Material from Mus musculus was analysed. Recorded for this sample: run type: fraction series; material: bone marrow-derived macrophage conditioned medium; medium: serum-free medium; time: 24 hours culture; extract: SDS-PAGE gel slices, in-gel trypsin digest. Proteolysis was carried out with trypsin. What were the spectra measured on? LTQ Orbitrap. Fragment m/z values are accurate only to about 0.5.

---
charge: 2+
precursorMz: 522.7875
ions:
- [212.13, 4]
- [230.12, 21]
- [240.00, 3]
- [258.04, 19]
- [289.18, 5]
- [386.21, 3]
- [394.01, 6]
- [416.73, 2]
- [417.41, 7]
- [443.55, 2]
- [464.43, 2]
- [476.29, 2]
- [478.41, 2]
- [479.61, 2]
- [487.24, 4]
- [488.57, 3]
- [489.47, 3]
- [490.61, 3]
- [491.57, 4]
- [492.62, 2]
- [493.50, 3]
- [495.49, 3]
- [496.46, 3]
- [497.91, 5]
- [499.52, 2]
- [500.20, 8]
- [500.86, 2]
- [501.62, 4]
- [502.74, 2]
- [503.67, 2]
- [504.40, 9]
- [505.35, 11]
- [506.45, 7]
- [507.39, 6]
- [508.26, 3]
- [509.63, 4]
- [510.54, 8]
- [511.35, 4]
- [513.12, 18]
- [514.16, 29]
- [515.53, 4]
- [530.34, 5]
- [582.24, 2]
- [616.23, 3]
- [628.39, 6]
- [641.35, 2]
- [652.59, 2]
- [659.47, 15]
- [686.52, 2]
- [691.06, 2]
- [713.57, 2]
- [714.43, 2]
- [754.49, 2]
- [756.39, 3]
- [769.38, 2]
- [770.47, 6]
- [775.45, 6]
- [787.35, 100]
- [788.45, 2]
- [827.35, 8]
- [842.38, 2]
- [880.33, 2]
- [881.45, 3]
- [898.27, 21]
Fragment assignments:
- 230.12: a2
- 240.00: b2-H2O
- 258.04: b2
- 289.18: y3
- 386.21: b3
- 530.34: y5
- 628.39: b5
- 641.35: y6-H2O
- 659.47: y6
- 756.39: b6
- 769.38: y7-H2O
- 770.47: y7-NH3
- 787.35: y7
- 788.45: y7 isotope
- 827.35: b7
- 881.45: b8-NH3
- 898.27: b8
Rank 1: [Carbamidomethyl]-SIQELQAAK (prob. 45%) or another sequence or form (prob. 55%)
Measured neutral mass: 1043.560 Da